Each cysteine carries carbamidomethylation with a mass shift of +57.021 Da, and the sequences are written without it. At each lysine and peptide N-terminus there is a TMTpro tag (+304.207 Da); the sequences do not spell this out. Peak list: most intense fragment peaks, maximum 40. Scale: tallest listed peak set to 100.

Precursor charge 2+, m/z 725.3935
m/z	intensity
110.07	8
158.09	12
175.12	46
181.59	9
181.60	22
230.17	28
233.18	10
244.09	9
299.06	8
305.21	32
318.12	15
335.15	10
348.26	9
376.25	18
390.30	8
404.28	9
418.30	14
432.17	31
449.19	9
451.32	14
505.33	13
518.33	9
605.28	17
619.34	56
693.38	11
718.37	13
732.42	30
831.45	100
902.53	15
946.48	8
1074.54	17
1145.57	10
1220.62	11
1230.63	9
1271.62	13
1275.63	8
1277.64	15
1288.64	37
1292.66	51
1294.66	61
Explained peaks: [(175.12, "y1"), (335.15, "y2"), (449.19, "y3"), (605.28, "y5"), (718.37, "y6"), (831.45, "y7"), (946.48, "y8"), (1074.54, "y10"), (376.25, "b1"), (619.34, "b4"), (732.42, "b5"), (902.53, "b7"), (158.09, "y1-NH3"), (318.12, "y2-NH3"), (432.17, "y3-NH3"), (348.26, "a1"), (244.09, "GAD internal"), (305.21, "intact tag")]
Potential peptides:
- AGADIIGVNCR, probability 99%
Mods: only the fixed ones | Theoretical neutral mass: 1448.7730 Da | Precursor mass error: -0.4 ppm | Intensity explained: 54% | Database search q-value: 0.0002

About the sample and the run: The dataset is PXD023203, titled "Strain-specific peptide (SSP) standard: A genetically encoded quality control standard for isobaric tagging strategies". organism=Mus musculus. Sample conditions: material: liver; mixed channels: liver from 8 mouse strains (129S1/SvImJ, A/J, C57BL/6J, CAST/EiJ, NOD/ShiLtJ, NZO/HlLtJ, PWK/PhJ, WSB/EiJ). Digestion: trypsin. Measured on Orbitrap Eclipse (HCD).